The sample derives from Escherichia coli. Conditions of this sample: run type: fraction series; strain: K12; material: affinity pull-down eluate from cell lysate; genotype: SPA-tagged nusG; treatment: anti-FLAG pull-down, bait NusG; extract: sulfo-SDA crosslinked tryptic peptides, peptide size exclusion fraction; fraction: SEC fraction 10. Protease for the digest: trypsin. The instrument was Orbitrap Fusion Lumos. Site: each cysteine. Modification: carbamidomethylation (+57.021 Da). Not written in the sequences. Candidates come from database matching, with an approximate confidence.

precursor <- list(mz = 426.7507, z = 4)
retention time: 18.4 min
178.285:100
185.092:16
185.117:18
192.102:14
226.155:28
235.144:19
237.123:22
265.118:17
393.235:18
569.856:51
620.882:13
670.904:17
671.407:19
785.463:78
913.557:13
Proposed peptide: VYTTTPKKPNSALRK (probable)
Mods: none
Chemical formula: C76H130N22O22
Theoretical neutral mass: 1702.9730 Da
Mass error: +0.4 ppm
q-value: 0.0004
From protein: Small ribosomal subunit protein uS12 (rpsL, P0A7S5)
Residues: 37-51
Precursor neutral mass: 1702.974 Da
Fragment ions:
  785.463 y7
  393.235 y7^2
  913.557 y8
  569.856 y10^2
  670.904 y12^2
  235.144 a2
  226.155 internal-PK
  237.123 internal-YT-28
  265.118 internal-YT
  671.407 y12^2 isotope